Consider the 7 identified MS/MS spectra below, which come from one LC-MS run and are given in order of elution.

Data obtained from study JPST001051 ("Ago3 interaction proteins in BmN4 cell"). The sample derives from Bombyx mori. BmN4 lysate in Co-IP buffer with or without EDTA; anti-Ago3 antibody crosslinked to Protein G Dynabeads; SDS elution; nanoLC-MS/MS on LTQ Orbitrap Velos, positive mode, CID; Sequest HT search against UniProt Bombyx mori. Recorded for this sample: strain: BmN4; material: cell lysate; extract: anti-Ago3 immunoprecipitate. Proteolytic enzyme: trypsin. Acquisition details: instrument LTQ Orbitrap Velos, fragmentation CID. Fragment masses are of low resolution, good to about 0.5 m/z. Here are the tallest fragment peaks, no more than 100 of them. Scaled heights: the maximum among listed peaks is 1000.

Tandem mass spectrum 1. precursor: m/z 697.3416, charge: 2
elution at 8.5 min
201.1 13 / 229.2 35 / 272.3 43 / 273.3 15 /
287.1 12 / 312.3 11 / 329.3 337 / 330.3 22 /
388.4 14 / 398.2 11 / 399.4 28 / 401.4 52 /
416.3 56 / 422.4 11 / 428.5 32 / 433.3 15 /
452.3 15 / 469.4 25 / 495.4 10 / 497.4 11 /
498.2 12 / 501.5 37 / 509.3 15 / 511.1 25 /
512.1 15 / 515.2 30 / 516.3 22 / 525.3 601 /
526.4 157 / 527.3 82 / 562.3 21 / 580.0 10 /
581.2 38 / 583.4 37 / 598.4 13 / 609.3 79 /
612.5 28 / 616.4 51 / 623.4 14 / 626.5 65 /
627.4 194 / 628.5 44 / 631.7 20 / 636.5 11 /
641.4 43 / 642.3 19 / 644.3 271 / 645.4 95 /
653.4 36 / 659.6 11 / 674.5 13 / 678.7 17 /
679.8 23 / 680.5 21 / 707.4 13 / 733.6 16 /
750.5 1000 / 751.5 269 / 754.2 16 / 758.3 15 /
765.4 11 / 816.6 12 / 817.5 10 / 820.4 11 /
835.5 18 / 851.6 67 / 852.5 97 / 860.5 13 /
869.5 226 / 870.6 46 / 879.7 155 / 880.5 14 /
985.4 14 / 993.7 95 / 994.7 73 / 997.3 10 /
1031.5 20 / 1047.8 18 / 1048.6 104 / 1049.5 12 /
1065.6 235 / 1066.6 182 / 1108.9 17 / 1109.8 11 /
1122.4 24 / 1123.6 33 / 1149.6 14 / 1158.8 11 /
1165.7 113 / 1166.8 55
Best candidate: VEGDNEPQPVGPR
Match confidence: secure
Elemental formula: C58H92N18O22; Precursor error: +3.8 ppm; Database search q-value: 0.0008
Marked peaks: 272.3 -> y2; 329.3 -> y3; 428.5 -> y4; 525.3 -> y5; 653.4 -> y6; 750.5 -> y7; 879.7 -> y8; 993.7 -> y9; 1165.7 -> y11; 583.4 -> y11²⁺; 229.2 -> b2; 515.2 -> b5; 644.3 -> b6; 869.5 -> b8; 1065.6 -> b10; 626.5 -> b6-H2O; 627.4 -> b6-NH3; 851.6 -> b8-H2O; 852.5 -> b8-NH3; 1048.6 -> b10-NH3; 616.4 -> a6; 526.4 -> y5 isotope; 628.5 -> b6-NH3 isotope; 645.4 -> b6 isotope; 751.5 -> y7 isotope; 870.6 -> b8 isotope; 880.5 -> y8 isotope; 994.7 -> y9 isotope; 1049.5 -> b10-NH3 isotope; 1066.6 -> b10 isotope; 1166.8 -> y11 isotope

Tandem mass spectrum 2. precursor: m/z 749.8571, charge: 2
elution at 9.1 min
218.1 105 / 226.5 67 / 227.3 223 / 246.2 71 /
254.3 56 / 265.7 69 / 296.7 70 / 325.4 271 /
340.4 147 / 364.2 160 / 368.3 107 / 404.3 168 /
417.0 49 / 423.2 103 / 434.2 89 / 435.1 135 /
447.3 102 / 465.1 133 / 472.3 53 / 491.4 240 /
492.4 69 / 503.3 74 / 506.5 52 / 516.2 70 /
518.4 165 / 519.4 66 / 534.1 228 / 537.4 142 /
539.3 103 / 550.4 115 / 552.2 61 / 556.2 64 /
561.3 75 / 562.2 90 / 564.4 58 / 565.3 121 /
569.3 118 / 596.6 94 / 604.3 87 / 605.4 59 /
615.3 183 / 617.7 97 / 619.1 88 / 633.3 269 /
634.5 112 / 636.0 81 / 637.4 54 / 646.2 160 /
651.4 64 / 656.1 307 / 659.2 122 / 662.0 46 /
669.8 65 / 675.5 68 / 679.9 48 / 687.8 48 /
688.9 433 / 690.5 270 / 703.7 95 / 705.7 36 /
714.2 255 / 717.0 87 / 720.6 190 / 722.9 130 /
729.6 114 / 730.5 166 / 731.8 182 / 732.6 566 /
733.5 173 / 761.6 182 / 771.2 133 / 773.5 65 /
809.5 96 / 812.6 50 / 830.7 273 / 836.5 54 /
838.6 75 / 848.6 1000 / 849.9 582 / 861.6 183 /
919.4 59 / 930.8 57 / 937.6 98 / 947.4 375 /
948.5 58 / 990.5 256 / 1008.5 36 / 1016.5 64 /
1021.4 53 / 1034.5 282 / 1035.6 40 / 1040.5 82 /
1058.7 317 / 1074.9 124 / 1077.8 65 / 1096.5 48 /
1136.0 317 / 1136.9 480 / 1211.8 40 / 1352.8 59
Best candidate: M[Oxidation]SETSVSAQASSVAK
Match confidence: secure
Elemental formula: C59H103N17O26S; Precursor error: +1.0 ppm; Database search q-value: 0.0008; Protein's organism: Bombyx mori
Marked peaks: 218.1 -> y2; 404.3 -> y4; 491.4 -> y5; 562.2 -> y6; 690.5 -> y7; 761.6 -> y8; 848.6 -> y9; 947.4 -> y10; 1034.5 -> y11; 1136.0 -> y12; 364.2 -> b3; 465.1 -> b4; 552.2 -> b5; 651.4 -> b6; 809.5 -> b8; 937.6 -> b9; 1008.5 -> b10; 1352.8 -> b14; 830.7 -> y9-H2O; 1016.5 -> y11-H2O; 447.3 -> b4-H2O; 633.3 -> b6-H2O; 720.6 -> b7-H2O; 919.4 -> b9-H2O; 990.5 -> b10-H2O; 1077.8 -> b11-H2O; 492.4 -> y5 isotope; 634.5 -> b6-H2O isotope; 948.5 -> y10 isotope; 1035.6 -> y11 isotope

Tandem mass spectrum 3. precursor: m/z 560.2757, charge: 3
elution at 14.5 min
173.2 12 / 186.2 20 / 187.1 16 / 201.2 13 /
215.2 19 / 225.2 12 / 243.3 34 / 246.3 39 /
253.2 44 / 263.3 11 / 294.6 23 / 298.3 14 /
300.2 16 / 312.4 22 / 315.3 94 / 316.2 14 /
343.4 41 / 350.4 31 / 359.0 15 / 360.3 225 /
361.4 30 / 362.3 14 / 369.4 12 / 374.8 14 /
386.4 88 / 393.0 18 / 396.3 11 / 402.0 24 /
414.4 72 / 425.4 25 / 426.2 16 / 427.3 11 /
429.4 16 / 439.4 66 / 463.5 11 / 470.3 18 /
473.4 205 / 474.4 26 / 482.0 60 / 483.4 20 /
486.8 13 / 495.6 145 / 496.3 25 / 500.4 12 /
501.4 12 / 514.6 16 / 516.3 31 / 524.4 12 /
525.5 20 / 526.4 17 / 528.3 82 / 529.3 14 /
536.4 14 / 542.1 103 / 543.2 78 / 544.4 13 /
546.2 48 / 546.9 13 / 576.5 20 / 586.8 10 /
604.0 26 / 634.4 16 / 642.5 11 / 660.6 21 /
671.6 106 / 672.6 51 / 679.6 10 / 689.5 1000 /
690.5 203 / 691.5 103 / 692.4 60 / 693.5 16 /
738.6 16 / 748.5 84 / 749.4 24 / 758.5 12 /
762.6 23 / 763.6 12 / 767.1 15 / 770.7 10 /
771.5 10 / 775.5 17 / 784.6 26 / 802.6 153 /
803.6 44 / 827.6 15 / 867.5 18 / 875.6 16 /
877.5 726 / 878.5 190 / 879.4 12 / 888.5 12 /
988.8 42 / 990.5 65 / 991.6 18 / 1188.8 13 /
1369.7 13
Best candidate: DHFGAYGEIESINVK
Match confidence: secure
Elemental formula: C75H111N19O25; Precursor error: +3.2 ppm; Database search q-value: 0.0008; Protein's organism: Bombyx mori
Marked peaks: 246.3 -> y2; 360.3 -> y3; 473.4 -> y4; 689.5 -> y6; 802.6 -> y7; 402.0 -> y7²⁺; 988.8 -> y9; 253.2 -> b2; 528.3 -> b5; 748.5 -> b7; 877.5 -> b8; 990.5 -> b9; 604.0 -> b11²⁺; 660.6 -> b12²⁺; 343.4 -> y3-NH3; 671.6 -> y6-H2O; 784.6 -> y7-H2O; 361.4 -> y3 isotope; 474.4 -> y4 isotope; 529.3 -> b5 isotope; 672.6 -> y6-H2O isotope; 690.5 -> y6 isotope; 749.4 -> b7 isotope; 803.6 -> y7 isotope; 878.5 -> b8 isotope; 991.6 -> b9 isotope

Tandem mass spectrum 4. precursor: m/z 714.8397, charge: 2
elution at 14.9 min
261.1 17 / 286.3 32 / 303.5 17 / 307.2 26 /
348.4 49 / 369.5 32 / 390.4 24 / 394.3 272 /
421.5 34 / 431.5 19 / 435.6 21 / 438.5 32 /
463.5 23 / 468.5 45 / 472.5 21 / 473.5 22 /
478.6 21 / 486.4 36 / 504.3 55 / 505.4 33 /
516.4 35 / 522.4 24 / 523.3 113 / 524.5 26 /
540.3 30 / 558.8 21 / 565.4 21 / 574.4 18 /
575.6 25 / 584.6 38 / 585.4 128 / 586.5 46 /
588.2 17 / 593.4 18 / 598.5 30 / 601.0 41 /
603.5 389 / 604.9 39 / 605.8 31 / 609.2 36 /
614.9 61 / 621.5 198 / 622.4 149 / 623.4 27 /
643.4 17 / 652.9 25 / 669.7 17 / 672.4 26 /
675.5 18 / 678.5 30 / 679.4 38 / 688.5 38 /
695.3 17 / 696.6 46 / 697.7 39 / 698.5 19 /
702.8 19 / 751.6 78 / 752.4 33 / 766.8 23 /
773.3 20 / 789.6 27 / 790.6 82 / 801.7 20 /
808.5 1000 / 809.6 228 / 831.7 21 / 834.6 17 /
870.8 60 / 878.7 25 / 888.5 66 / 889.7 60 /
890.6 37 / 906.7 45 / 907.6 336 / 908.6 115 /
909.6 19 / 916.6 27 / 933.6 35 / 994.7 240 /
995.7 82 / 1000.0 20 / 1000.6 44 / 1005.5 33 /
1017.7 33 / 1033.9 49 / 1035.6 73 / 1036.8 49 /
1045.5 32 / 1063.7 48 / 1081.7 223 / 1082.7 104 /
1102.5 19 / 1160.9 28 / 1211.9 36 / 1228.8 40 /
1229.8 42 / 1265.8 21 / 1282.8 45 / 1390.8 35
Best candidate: SLFSSVGEVESC[Carbamidomethyl]K
Match confidence: secure
Elemental formula: C60H97N15O23S; Precursor error: +3.2 ppm; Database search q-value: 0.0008
Marked peaks: 307.2 -> y2; 394.3 -> y3; 523.3 -> y4; 751.6 -> y6; 808.5 -> y7; 907.6 -> y8; 994.7 -> y9; 1081.7 -> y10; 1228.8 -> y11; 348.4 -> b3; 522.4 -> b5; 621.5 -> b6; 678.5 -> b7; 906.7 -> b9; 1035.6 -> b10; 1282.8 -> b12; 790.6 -> y7-H2O; 1063.7 -> y10-H2O; 504.3 -> b5-H2O; 603.5 -> b6-H2O; 789.6 -> b8-H2O; 888.5 -> b9-H2O; 1017.7 -> b10-H2O; 752.4 -> y6 isotope; 809.6 -> y7 isotope; 908.6 -> y8 isotope; 995.7 -> y9 isotope; 1036.8 -> b10 isotope; 1082.7 -> y10 isotope

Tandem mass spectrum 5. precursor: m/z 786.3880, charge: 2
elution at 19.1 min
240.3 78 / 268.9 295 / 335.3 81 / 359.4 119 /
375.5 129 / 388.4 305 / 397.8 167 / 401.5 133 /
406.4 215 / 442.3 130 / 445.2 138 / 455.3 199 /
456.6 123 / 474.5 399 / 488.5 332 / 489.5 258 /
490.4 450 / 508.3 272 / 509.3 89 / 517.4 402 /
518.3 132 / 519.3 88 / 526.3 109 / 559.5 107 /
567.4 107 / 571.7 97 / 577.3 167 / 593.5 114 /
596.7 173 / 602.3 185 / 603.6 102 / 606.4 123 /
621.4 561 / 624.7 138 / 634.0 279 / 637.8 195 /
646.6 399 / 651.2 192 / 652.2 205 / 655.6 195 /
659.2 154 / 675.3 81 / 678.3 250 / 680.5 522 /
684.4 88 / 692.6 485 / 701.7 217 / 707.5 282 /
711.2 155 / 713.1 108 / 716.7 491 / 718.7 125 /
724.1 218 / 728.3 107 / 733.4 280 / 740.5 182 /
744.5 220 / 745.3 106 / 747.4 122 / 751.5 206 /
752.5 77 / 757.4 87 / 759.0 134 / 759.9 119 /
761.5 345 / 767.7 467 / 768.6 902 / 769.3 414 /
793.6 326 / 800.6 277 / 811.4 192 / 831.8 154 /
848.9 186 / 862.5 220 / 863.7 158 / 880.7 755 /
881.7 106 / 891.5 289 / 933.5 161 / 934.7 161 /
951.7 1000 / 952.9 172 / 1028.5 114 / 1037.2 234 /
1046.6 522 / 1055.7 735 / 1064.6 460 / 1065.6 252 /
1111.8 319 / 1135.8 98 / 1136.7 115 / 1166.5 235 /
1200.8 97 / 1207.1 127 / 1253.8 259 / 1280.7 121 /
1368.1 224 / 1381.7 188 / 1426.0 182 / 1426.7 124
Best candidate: DFSSALASFEELQK
Match confidence: secure
Elemental formula: C70H106N16O25; Precursor error: +6.3 ppm; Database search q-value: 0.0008
Marked peaks: 388.4 -> y3; 517.4 -> y4; 646.6 -> y5; 793.6 -> y6; 880.7 -> y7; 951.7 -> y8; 1064.6 -> y9; 1135.8 -> y10; 655.6 -> y12²⁺; 508.3 -> b5; 621.4 -> b6; 692.6 -> b7; 1055.7 -> b10; 1426.0 -> b13; 490.4 -> b5-H2O; 761.5 -> b8-H2O; 593.5 -> a6; 509.3 -> b5 isotope; 518.3 -> y4 isotope; 881.7 -> y7 isotope; 1065.6 -> y9 isotope

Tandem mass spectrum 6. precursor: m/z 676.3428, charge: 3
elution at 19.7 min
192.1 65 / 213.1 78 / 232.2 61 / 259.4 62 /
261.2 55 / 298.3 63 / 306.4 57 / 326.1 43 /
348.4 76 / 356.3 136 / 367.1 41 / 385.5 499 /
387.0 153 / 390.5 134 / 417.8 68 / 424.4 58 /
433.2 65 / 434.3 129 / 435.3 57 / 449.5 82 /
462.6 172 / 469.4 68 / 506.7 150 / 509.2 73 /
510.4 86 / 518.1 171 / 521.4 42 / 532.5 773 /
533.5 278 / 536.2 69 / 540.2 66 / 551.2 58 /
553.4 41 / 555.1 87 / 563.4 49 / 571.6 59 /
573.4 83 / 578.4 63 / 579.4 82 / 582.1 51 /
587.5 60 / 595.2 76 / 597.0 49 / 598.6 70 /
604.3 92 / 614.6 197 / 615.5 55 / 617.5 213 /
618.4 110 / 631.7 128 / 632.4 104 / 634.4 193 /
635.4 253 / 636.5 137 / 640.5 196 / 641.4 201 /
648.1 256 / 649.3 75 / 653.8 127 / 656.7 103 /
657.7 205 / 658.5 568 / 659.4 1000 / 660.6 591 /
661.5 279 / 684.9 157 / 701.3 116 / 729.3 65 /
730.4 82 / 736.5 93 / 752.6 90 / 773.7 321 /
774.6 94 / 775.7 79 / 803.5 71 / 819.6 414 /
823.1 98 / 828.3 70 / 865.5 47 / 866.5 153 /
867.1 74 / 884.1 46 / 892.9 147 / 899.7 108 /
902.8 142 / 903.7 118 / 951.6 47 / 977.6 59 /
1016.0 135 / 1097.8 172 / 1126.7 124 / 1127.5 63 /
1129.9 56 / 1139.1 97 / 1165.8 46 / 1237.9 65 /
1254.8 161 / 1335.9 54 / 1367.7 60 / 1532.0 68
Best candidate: LM[Oxidation]EPC[Carbamidomethyl]DHILEIQFPLR
Match confidence: secure
Elemental formula: C90H143N23O26S2; Precursor error: +2.4 ppm; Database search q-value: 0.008; Protein's organism: Bombyx mori
Marked peaks: 385.5 -> y3; 532.5 -> y4; 660.6 -> y5; 773.7 -> y6; 902.8 -> y7; 819.6 -> y13²⁺; 884.1 -> y14²⁺; 261.2 -> b2; 899.7 -> b7; 563.4 -> b9²⁺; 1254.8 -> b10; 1367.7 -> b11; 469.4 -> b4-H2O; 533.5 -> y4 isotope; 661.5 -> y5 isotope; 774.6 -> y6 isotope

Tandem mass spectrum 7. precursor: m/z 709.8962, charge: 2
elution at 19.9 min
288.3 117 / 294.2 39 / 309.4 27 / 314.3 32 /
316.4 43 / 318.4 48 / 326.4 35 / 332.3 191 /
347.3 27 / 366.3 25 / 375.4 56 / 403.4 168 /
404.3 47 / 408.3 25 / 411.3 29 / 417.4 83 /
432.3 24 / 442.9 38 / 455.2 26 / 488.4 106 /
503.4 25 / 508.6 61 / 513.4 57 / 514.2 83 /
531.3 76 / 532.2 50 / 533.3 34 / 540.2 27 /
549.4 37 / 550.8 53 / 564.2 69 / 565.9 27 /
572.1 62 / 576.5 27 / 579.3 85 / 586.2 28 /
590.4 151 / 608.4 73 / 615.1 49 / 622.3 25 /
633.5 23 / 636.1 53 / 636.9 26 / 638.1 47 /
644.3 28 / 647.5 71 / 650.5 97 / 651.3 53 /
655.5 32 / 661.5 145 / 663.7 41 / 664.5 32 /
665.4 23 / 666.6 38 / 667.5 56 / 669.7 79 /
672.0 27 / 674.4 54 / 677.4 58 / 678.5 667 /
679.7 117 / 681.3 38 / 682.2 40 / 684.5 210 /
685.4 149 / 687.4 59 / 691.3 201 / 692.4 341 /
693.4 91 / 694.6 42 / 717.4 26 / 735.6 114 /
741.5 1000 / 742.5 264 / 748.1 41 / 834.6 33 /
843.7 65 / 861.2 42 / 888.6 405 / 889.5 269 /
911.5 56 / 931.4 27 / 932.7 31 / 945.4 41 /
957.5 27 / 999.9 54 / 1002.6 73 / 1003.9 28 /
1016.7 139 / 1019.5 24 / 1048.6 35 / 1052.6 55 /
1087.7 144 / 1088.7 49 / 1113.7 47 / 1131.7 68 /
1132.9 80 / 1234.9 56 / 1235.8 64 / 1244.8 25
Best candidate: ALFAQFGPVAELR
Match confidence: secure
Elemental formula: C67H103N17O17; Precursor error: +4.3 ppm; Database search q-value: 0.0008; Protein's organism: Bombyx mori
Marked peaks: 288.3 -> y2; 417.4 -> y3; 488.4 -> y4; 684.5 -> y6; 741.5 -> y7; 888.6 -> y8; 1016.7 -> y9; 1087.7 -> y10; 332.3 -> b3; 403.4 -> b4; 531.3 -> b5; 678.5 -> b6; 735.6 -> b7; 1002.6 -> b10; 1131.7 -> b11; 1244.8 -> b12; 667.5 -> y6-NH3; 314.3 -> b3-H2O; 513.4 -> b5-H2O; 514.2 -> b5-NH3; 661.5 -> b6-NH3; 717.4 -> b7-H2O; 1113.7 -> b11-H2O; 375.4 -> a4; 503.4 -> a5; 650.5 -> a6; 404.3 -> b4 isotope; 742.5 -> y7 isotope; 889.5 -> y8 isotope; 1088.7 -> y10 isotope